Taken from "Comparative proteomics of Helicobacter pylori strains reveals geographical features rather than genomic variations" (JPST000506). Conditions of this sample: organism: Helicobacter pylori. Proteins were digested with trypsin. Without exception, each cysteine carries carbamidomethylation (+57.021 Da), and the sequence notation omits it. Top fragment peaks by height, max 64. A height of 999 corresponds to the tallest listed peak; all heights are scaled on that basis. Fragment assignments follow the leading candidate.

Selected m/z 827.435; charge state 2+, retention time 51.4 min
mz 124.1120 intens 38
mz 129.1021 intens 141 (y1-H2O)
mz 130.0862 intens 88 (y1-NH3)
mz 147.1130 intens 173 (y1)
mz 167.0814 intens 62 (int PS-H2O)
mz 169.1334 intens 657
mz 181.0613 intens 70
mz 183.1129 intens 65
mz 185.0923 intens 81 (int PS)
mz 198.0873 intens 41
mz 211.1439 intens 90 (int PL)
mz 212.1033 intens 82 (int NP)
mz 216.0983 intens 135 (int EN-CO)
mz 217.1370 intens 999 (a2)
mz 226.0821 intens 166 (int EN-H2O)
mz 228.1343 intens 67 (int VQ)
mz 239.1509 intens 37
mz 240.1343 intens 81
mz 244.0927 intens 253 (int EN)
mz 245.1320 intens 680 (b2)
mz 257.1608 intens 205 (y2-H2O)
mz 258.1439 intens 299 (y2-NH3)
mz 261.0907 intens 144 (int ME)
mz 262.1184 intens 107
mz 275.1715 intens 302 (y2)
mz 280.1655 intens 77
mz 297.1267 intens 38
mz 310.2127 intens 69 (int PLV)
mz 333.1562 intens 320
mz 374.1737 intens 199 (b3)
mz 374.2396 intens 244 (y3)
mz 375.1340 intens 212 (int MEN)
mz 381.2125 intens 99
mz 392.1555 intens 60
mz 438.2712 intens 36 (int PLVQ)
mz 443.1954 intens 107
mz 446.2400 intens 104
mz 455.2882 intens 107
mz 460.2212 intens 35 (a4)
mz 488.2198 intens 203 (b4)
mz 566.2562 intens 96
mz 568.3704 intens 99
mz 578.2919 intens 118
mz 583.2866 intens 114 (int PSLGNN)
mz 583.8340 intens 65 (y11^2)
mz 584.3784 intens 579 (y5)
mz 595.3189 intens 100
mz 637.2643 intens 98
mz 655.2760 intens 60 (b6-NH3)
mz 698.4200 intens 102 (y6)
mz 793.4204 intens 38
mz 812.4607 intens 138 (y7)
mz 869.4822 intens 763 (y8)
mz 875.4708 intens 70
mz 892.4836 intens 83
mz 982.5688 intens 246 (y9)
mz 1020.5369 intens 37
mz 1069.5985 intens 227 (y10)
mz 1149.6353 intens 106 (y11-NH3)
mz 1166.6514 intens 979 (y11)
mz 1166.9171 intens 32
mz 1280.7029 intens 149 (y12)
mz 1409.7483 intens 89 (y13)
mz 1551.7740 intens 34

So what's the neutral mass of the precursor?
The m/z less the proton mass (1.00728), all multiplied by 2, is 1652.855 Da.

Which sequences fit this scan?
LMENPSLGNNPLVQK
How sure: very strong

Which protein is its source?
Methyl-accepting chemotaxis protein (EC574_03345, A0A438ZKH4, Helicobacter pylori), residues 124 to 138; the same sequence is also encoded elsewhere (other genes: 4).